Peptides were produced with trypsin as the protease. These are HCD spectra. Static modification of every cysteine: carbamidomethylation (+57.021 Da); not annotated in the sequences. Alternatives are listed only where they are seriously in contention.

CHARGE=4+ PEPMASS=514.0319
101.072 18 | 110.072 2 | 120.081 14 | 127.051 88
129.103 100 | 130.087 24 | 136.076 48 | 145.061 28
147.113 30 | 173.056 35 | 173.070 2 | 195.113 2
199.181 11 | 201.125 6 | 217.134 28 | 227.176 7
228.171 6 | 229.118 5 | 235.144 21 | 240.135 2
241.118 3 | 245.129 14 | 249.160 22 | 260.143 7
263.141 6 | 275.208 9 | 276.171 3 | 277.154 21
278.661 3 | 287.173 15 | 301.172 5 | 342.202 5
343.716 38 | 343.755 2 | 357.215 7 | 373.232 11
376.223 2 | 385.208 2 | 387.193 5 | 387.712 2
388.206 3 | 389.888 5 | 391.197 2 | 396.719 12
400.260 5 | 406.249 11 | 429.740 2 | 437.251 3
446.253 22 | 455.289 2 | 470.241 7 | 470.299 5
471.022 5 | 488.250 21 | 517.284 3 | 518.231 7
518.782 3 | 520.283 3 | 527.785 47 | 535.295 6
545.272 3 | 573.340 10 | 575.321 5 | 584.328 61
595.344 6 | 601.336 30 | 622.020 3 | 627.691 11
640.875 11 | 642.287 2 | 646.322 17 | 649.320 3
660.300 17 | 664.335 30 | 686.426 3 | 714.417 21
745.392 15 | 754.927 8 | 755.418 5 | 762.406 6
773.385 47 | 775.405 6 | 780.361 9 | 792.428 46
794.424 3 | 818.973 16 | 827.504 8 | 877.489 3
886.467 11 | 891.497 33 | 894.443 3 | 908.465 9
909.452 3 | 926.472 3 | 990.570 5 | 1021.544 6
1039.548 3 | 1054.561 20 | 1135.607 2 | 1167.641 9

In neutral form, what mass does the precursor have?
2052.098 Da; that is (m/z − 1.00728) times 4.

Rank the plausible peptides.
GDPFKDIILYVKEEMKK (99%)

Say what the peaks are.
147.113 = y1 +K, 275.208 = y2 +K, 406.249 = y3 +M, 535.295 = y4 +E, 664.335 = y5 +E, 792.428 = y6 +K, 396.719 = y6²⁺, 891.497 = y7 +V, 446.253 = y7²⁺, 1054.561 = y8 +Y, 527.785 = y8²⁺, 1167.641 = y9 +L, 584.328 = y9²⁺, 389.888 = y9³⁺, 640.875 = y10²⁺ +I, 754.927 = y12²⁺ +DI, 818.973 = y13²⁺ +K, 595.344 = y14³⁺ +F, 627.691 = y15³⁺ +P, 471.022 = y15⁴⁺, 173.056 = b2 +GD, 545.272 = b5 +PFK, 660.300 = b6 +D, 773.385 = b7 +I, 387.193 = b7²⁺, 886.467 = b8 +I, 129.103 = y1-H2O, 130.087 = y1-NH3, 195.113 = y3-NH3²⁺, 517.284 = y4-H2O, 646.322 = y5-H2O, 775.405 = y6-NH3, 387.712 = y6-H2O²⁺, 388.206 = y6-NH3²⁺, 437.251 = y7-H2O²⁺, 518.782 = y8-H2O²⁺, 575.321 = y9-H2O²⁺, 642.287 = b6-H2O, 145.061 = a2, 745.392 = a7, 199.181 = int(II-CO), 201.125 = int(DI-CO), 217.134 = int(PF-CO), 227.176 = int(II), 228.171 = int(VK), 229.118 = int(DI), 235.144 = int(YV-CO), 245.129 = int(PF), 249.160 = int(LY-CO), 260.143 = int(MK), 263.141 = int(YV), 276.171 = int(FK), 277.154 = int(LY), 342.202 = int(DII), 357.215 = int(KDI), 376.223 = int(LYV), 391.197 = int(FKD), 455.289 = int(DIIL), 470.299 = int(KDII), 488.250 = int(DPFK), 518.231 = int(KEEM), 601.336 = int(PFKDI), 714.417 = int(PFKDII), 120.081 = Imm-F, 136.076 = Imm-Y